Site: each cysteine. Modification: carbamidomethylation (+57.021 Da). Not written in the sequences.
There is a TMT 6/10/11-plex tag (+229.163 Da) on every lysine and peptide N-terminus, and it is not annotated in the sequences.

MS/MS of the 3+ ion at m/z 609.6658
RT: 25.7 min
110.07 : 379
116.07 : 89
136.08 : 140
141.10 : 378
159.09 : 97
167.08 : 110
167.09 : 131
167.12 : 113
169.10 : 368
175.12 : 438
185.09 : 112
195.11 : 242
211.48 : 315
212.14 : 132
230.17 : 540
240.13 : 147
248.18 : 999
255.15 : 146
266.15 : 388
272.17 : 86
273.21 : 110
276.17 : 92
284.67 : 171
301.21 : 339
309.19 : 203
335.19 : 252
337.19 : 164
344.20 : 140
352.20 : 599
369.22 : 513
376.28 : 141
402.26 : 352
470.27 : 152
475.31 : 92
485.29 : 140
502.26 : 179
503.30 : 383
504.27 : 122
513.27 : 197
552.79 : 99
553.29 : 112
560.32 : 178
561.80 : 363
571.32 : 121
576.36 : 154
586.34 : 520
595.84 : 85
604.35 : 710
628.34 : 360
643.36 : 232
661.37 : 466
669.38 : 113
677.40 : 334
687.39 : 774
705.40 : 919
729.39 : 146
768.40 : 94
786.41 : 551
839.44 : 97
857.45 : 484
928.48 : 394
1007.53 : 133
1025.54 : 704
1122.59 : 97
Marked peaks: 705.40 is b5; 687.39 is b5-H2O; 604.35 is b4; 1025.54 is y11; 352.20 is y3-NH3; 786.41 is y8; 230.17 is whole tag; 586.34 is b4-H2O; 369.22 is y3; 857.45 is y9; 175.12 is y1; 928.48 is y10; 266.15 is int PPA; 503.30 is b3; 141.10 is int PA-CO; 169.10 is int PA; 561.80 is y12^2; 628.34 is y6; 402.26 is b2; 301.21 is b1; 677.40 is a5; 195.11 is int PP; 513.27 is y11^2; 337.19 is int PPAA; 576.36 is a4; 470.27 is y4; 240.13 is int PAA; 255.15 is y2-NH3; 729.39 is y7; 485.29 is b3-H2O; 1007.53 is y11-H2O; 504.27 is y11-H2O^2; 571.32 is y5; 167.12 is int PP-CO; 553.29 is y12-H2O^2 M+1; 273.21 is a1; 552.79 is y12-H2O^2; 1122.59 is y12; 839.44 is y9-H2O; 768.40 is y8-H2O; 475.31 is a3; 272.17 is y2
Best match: ATTTTPPAAGTGTTPPR
Probability: 0.99
Modified residues: only the fixed ones; Chemical formula: C75[13C]4H132N21[15N]O27; Theoretical neutral mass: 1825.9737 Da; Share of listed intensity explained: 73%

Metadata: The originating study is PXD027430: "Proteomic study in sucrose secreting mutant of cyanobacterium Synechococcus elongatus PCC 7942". Sample source (organism): Synechococcus elongatus PCC 7942 = FACHB-805. Proteolytic enzyme: trypsin. The instrument used was Q Exactive HF.